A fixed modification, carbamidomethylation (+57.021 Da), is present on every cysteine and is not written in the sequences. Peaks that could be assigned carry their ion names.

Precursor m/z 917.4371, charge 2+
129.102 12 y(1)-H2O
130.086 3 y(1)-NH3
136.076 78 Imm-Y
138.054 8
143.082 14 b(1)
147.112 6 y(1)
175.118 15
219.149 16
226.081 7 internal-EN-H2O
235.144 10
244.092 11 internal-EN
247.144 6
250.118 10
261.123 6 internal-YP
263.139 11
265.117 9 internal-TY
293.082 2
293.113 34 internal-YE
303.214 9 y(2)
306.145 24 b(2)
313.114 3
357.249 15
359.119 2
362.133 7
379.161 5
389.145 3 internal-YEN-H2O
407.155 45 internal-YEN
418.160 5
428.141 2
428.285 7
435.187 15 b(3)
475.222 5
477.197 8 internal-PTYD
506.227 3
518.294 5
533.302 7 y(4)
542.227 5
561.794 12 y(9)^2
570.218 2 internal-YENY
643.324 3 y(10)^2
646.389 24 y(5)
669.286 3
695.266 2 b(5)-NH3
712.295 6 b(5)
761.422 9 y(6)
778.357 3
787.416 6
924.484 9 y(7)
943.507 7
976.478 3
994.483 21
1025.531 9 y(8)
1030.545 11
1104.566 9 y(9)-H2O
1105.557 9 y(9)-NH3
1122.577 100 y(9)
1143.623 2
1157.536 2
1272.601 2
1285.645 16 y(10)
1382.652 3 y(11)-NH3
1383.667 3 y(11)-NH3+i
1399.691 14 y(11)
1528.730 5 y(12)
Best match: (carb)-VYENYPTYDLTERK - 99%
PTMs: carbamylation on the N-terminus | Calculated mass: 1832.8581 Da | Precursor mass error: +0.8 ppm | Intensity explained: 72% | From protein: Protein DEK (DEK, P35659) | Observed mass: 1832.860 Da | Order taken from the database: T11-E12

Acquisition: The sample material stems from Homo sapiens. The digest was prepared with trypsin. The experiment used HCD for fragmentation.